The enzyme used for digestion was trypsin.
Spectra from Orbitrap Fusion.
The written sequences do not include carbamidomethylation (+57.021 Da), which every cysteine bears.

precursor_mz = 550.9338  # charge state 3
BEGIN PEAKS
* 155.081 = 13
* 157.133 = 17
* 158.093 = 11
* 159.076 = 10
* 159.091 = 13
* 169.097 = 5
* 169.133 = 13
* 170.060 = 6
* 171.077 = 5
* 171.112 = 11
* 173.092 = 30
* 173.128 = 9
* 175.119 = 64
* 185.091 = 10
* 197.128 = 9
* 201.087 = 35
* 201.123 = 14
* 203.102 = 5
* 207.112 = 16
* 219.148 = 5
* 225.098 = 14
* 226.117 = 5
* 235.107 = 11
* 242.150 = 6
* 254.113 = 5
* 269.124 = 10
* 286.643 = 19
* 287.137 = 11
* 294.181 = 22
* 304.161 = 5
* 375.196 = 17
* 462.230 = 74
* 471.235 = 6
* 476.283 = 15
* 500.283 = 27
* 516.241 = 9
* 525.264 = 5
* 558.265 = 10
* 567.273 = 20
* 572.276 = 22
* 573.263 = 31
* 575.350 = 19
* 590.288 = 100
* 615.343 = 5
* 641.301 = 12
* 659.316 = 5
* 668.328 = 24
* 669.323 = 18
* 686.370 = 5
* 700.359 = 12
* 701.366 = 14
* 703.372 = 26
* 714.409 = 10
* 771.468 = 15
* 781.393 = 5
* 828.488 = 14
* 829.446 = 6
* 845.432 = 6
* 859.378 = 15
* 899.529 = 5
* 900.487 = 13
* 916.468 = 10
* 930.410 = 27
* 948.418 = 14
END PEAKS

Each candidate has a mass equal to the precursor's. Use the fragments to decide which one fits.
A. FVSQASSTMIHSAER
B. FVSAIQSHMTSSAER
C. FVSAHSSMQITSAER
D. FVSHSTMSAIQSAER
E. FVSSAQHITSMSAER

Answer: D
The matched b and y ions number 6 for A, 5 for B, 5 for C, 10 for D and 6 for E.

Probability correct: 99%
Identified fragments: {"175.119": "y(1)", "304.161": "y(2)", "375.196": "y(3)", "462.230": "y(4)", "590.288": "y(5)", "703.372": "y(6)", "471.235": "b(4)", "558.265": "b(5)", "659.316": "b(6)", "948.418": "b(9)", "158.093": "y(1)-17", "287.137": "y(2)-17", "572.276": "y(5)-18", "573.263": "y(5)-17", "286.643": "y(5)-18^2", "641.301": "b(6)-18", "859.378": "b(8)-18", "930.410": "b(9)-18", "219.148": "a(2)", "159.076": "internal SA", "225.098": "internal SH", "242.150": "internal IQ"}
Further peaks fit a co-eluting peptide: EAAGPVVTLSR/2 at m/z 550.31, with b(2) 201.087, y(4) 476.283, b(6) 525.264, y(5) 575.350, y(7) 771.468, y(8) 828.488, y(9) 899.529